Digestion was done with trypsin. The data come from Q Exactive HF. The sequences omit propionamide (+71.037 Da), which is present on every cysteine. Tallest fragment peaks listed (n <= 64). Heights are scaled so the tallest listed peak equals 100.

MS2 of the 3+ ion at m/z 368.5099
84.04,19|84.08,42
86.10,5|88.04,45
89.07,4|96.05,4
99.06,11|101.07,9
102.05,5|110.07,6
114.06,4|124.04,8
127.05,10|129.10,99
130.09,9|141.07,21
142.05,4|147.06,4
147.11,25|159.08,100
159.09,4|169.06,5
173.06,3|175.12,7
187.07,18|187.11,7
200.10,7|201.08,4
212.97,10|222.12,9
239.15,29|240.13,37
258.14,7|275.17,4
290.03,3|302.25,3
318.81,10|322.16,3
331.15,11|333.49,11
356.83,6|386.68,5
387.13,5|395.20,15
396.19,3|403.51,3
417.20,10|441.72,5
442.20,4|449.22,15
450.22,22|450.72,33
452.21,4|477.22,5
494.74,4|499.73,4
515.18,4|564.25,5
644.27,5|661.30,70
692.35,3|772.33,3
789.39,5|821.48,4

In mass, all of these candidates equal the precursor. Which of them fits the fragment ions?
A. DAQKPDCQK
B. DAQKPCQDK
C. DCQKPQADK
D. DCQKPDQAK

A; DAQKPDCQK.

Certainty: 99%
Peak assignments: 147.11 (y(1) +K), 275.17 (y(2) +Q), 449.22 (y(3) +C), 564.25 (y(4) +D), 661.30 (y(5) +P), 331.15 (y(5)(2+)), 789.39 (y(6) +K), 395.20 (y(6)(2+)), 494.74 (y(8)(2+) +AQ), 187.07 (b(2) +DA), 129.10 (y(1)-H2O), 130.09 (y(1)-NH3), 258.14 (y(2)-NH3), 644.27 (y(5)-NH3), 386.68 (y(6)-NH3(2+)), 450.22 (y(7)-H2O(2+)), 450.72 (y(7)-NH3(2+)), 169.06 (b(2)-H2O), 88.04 (a(1)), 159.08 (a(2)), 200.10 (internal AQ), 387.13 (internal PDC), 84.04 (immonium Q-NH3), 84.08 (immonium K-NH3), 101.07 (immonium Q)